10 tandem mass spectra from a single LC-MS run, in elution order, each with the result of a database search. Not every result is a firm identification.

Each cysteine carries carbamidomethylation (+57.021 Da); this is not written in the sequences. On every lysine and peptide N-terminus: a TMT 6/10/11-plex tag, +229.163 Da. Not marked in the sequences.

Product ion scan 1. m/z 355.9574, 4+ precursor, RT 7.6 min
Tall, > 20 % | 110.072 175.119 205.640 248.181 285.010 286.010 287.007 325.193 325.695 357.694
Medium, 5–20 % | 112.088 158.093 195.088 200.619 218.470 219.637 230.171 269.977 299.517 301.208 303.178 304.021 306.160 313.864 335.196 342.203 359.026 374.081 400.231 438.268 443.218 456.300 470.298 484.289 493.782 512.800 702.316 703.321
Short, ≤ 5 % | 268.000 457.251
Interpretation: AHSNLGPSRPR (toss-up); or AGMNRVFLQR (long shot)
The fragments do not clearly separate these candidates.
Fragment matches (first sequence): 175.119 [y1], 335.196 [y6++], 301.208 [b1], 438.268 [b2], 219.637 [b2++], 158.093 [y1-NH3], 110.072 [imm. H], 112.088 [imm. R-NH3], 230.171 [whole tag]

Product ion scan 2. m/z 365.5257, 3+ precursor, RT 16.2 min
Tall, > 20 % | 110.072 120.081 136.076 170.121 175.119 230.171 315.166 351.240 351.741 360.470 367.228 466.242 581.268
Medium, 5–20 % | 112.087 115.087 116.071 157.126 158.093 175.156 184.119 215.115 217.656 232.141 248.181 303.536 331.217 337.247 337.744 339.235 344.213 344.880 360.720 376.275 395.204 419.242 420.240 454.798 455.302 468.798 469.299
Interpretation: HFDAYGR (near certain)
Modified residues: only the fixed ones | Calculated mass: 1093.5508 Da | Intensity explained: 63% | Taxon: Rattus norvegicus | Stretches of unproven order: none
Fragment matches: 175.119 [y1], 232.141 [y2], 395.204 [y3], 466.242 [y4], 581.268 [y5], 367.228 [b1], 184.119 [b1++], 315.166 [b3++], 158.093 [y1-NH3], 215.115 [y2-NH3], 339.235 [a1], 110.072 [imm. H], 112.087 [imm. R-NH3], 120.081 [imm. F], 136.076 [imm. Y], 230.171 [whole tag]

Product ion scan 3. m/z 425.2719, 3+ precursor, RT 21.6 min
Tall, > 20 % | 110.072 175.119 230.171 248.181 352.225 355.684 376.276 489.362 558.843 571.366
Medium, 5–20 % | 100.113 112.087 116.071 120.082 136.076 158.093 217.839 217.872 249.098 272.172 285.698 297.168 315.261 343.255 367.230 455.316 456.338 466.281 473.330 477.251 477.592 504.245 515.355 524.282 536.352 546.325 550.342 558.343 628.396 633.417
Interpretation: ILDGNKR (very likely)
Modified residues: only the fixed ones | Calculated mass: 1272.7920 Da | Intensity explained: 43% | Taxon: Rattus norvegicus | Stretches of unproven order: G4-K6
Fragment matches: 175.119 [y1], 352.225 [y4++], 466.281 [y6++], 343.255 [b1], 456.338 [b2], 571.366 [b3], 550.342 [b6++], 158.093 [y1-NH3], 515.355 [y2-NH3], 315.261 [a1], 112.087 [imm. R-NH3], 230.171 [whole tag]

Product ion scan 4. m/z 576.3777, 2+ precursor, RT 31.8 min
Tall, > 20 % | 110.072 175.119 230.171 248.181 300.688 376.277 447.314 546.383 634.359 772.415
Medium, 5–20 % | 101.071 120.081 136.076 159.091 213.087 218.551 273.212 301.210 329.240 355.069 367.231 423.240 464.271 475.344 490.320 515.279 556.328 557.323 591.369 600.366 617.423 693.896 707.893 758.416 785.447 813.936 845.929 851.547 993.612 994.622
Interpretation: AHIVTLLR (likely); or ALHSLLLR (long shot)
The fragments do not clearly separate these candidates.
Fragment matches (first sequence): 175.119 [y1], 851.547 [y7], 301.210 [b1], 367.231 [b5-H2O++], 273.212 [a1], 110.072 [imm. H], 230.171 [whole tag]

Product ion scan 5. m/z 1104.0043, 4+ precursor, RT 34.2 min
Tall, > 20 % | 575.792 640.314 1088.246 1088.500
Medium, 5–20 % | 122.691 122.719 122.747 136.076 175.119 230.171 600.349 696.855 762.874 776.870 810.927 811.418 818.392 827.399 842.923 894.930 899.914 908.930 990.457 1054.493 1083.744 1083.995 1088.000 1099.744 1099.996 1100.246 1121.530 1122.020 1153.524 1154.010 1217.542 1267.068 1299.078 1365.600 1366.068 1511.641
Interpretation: KCQCDELCTYYQSCCVDYM[+15.9949]EQCKPQVTR (very likely)
Modified residues: oxidation on M19 | Calculated mass: 4411.9741 Da | Intensity explained: 81% | Taxon: Rattus norvegicus | Stretches of unproven order: K1-D5, S13-D17, Y18-K23, P24-T27
Fragment matches: 175.119 [y1], 600.349 [y5], 842.923 [y11++], 1153.524 [y16++], 1217.542 [y17++], 1299.078 [y18++], 575.792 [b5++], 640.314 [b6++], 696.855 [b7++], 776.870 [b8++], 827.399 [b9++], 908.930 [b10++], 990.457 [b11++], 1054.493 [b12++], 810.927 [y11-CH4SO++], 818.392 [b9-H2O++], 899.914 [b10-H2O++], 1088.000 [parent-CH4SO++++], 1099.744 [parent-NH3++++], 136.076 [imm. Y], 230.171 [whole tag], 1088.246 [parent-CH4SO++++ M+1], 1088.500 [parent-CH4SO++++ M+2], 1099.996 [parent-NH3++++ M+1], 1100.246 [parent-NH3++++ M+2]

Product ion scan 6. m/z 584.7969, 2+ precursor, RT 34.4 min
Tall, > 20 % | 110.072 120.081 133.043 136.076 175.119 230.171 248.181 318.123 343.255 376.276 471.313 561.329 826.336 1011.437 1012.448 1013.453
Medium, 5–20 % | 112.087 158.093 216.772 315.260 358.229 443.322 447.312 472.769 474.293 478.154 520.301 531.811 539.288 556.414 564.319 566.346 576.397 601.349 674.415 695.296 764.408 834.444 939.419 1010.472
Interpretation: LMSLCCR (near certain)
Modified residues: only the fixed ones | Calculated mass: 1167.5765 Da | Intensity explained: 38% | Taxon: Rattus norvegicus | Stretches of unproven order: none
Fragment matches: 175.119 [y1], 695.296 [y5], 826.336 [y6], 343.255 [b1], 474.293 [b2], 561.329 [b3], 674.415 [b4], 834.444 [b5], 158.093 [y1-NH3], 318.123 [y2-NH3], 478.154 [y3-NH3], 315.260 [a1], 112.087 [imm. R-NH3], 133.043 [imm. C(cam)], 230.171 [whole tag]

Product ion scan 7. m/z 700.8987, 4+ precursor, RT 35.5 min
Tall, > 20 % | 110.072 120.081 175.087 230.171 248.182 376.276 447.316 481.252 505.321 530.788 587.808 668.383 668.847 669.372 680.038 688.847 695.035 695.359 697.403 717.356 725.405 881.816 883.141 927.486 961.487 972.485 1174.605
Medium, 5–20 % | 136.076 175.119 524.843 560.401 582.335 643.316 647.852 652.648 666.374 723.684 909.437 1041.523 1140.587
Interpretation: KDTSCLMLTEDSEVKK (very likely)
Modified residues: only the fixed ones | Calculated mass: 2799.5533 Da | Intensity explained: 15% | Stretches of unproven order: K1-L6, T9-D11, S12-K15
Fragment matches: 376.276 [y1], 524.843 [y5++], 697.403 [y8++], 582.335 [b6++], 647.852 [b7++], 230.171 [whole tag]

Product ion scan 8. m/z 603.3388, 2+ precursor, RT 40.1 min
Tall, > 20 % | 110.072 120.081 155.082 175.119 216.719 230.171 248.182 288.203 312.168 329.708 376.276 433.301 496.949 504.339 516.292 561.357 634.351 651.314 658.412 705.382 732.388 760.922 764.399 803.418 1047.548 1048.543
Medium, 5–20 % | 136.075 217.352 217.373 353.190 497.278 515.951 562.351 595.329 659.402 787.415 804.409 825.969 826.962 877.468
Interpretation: FCNLIGPR (very likely)
Modified residues: only the fixed ones | Calculated mass: 1204.6590 Da | Intensity explained: 22% | Taxon: Rattus norvegicus | Stretches of unproven order: F1-N3, G6-P7
Fragment matches: 175.119 [y1], 651.314 [b3], 764.399 [b4], 877.468 [b5], 312.168 [y3-NH3], 120.081 [imm. F], 230.171 [whole tag]

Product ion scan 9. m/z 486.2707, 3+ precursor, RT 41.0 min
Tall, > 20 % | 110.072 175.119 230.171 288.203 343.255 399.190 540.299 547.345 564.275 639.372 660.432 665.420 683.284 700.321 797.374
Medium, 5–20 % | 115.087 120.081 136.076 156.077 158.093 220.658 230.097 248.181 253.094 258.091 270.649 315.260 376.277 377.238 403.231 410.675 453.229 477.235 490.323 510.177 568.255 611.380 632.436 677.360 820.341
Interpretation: LFGIPCHDLR (near certain)
Modified residues: only the fixed ones | Calculated mass: 1455.7859 Da | Intensity explained: 64% | Taxon: Rattus norvegicus | Stretches of unproven order: none
Fragment matches: 175.119 [y1], 288.203 [y2], 403.231 [y3], 270.649 [y4++], 700.321 [y5], 797.374 [y6], 399.190 [y6++], 343.255 [b1], 490.323 [b2], 547.345 [b3], 660.432 [b4], 158.093 [y1-NH3], 315.260 [a1], 632.436 [a4], 230.097 [int PC-CO], 253.094 [int HD], 258.091 [int PC], 510.177 [int PCHD], 110.072 [imm. H], 120.081 [imm. F], 230.171 [whole tag]

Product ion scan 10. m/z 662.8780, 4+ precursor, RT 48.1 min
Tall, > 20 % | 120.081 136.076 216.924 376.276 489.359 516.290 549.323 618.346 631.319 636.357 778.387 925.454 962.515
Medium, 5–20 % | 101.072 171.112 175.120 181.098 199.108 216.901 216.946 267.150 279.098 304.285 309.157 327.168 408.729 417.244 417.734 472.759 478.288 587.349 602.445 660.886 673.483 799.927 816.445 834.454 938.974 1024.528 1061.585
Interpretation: KAEGISEFYDYDVALIK (near certain)
Modified residues: only the fixed ones | Calculated mass: 2647.4718 Da | Intensity explained: 21% | Stretches of unproven order: K1-E7, Y9-D10, Y11-D12
Fragment matches: 376.276 [y1], 489.359 [y2], 602.445 [y3], 673.483 [y4], 587.349 [b7++], 660.886 [b8++], 799.927 [b10++], 938.974 [b12++], 120.081 [imm. F], 136.076 [imm. Y]

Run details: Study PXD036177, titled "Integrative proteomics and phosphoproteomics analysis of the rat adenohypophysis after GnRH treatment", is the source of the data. The sample material stems from Rattus norvegicus. Experimental condition: material: adenohypophysis; multiplexed conditions: negative control and GnRH (gonadorelin) treated. Proteolytic enzyme: trypsin. The mass spectrometer used was Q Exactive HF, with HCD as the fragmentation method.